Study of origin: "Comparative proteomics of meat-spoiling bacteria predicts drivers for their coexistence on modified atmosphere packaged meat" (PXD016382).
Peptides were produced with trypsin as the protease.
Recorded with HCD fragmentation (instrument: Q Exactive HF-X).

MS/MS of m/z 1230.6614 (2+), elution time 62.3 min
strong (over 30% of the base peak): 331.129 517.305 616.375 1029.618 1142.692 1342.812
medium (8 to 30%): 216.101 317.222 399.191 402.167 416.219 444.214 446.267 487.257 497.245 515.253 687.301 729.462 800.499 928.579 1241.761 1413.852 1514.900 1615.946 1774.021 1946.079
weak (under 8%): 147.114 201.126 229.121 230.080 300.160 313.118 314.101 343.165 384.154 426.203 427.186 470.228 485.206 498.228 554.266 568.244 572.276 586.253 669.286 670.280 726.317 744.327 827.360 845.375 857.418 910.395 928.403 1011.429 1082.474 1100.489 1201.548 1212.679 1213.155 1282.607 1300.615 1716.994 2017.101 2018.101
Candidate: TNDIAGDGTTTATVLTQAIVAEGLK (almost certain, 99%)
Elemental formula: C104H178N28O40
Theoretical neutral mass: 2459.2755 Da
Mass error: +13.3 ppm
Explained intensity: 83%
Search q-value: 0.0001
Precursor neutral mass: 2459.308 Da
Ion assignments: y1 147.114, int TV 201.126, b2 216.101, int DI 229.121, int ND 230.080, int DIA 300.160, b3-H2O 313.118, b3-NH3 314.101, y3 317.222, b3 331.129, int NDI 343.165, a4 416.219, b4-H2O 426.203, b4-NH3 427.186, b4 444.214, y4 446.267, a5 487.257, b5-H2O 497.245, b5-NH3 498.228, b5 515.253, y5 517.305, b6-H2O 554.266, b6 572.276, y6 616.375, b7-H2O 669.286, b7-NH3 670.280, b7 687.301, b8-H2O 726.317, y7 729.462, b8 744.327, y8 800.499, b9-H2O 827.360, b9 845.375, y11 1142.692, b13-H2O 1201.548, y12 1241.761, b14-H2O 1300.615, y13 1342.812, y14 1413.852, y15 1514.900, y16 1615.946, y17 1716.994, y18 1774.021, y20 1946.079, y21 2017.101, y21 13C 2018.101